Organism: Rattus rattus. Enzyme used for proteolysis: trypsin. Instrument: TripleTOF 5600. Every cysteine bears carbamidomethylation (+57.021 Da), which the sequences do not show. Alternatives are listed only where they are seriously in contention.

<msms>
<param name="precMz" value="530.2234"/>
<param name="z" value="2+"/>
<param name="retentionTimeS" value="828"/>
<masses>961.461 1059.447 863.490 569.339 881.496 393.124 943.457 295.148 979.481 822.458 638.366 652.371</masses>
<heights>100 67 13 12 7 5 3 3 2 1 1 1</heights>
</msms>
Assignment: S[+79.9663]RS[+79.9663]PPVTR
Chance of being right: 90%
Error: +1.1 ppm
Share of listed intensity explained: 9%
Observed mass: 1058.432 Da
Residues the ladder does not order: S1-S3, P4-R8
Peak labels: 569.339 y5; 393.124 b3-98; 638.366 y6-98